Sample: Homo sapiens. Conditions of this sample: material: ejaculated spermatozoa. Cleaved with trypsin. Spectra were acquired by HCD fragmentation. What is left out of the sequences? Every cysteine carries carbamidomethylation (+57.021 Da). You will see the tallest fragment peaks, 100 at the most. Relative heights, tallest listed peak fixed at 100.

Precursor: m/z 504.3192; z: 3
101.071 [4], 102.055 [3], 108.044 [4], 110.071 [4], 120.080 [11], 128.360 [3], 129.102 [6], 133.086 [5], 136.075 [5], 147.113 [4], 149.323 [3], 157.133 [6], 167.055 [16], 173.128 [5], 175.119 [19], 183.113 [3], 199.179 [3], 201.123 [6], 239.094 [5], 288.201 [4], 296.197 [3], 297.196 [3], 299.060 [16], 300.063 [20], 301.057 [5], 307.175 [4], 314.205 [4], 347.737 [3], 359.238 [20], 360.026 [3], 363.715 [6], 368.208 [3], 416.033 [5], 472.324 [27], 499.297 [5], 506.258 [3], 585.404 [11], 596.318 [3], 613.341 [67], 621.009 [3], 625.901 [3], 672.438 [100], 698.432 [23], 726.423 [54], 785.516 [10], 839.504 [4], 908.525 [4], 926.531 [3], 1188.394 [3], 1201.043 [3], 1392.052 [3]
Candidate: RQTLNLISLLALR (0.99)
Monoisotopic mass: 1509.9355 Da
Mass error: +0.2 ppm
Explained intensity: 72%
Protein's organism: Homo sapiens
Residues the ladder does not order: R1-L4
Fragment annotation:
175.119 → y1
288.201 → y2
359.238 → y3
472.324 → y4
585.404 → y5
672.438 → y6
785.516 → y7
499.297 → b4
613.341 → b5
307.175 → b5 2+
726.423 → b6
363.715 → b6 2+
839.504 → b7
926.531 → b8
368.208 → b3-H2O
596.318 → b5-NH3
908.525 → b8-H2O
698.432 → a6
173.128 → internal-IS-CO
183.113 → internal-IS-H2O
201.123 → internal-IS
296.197 → internal-LIS-H2O
314.205 → internal-LIS
101.071 → Imm-Q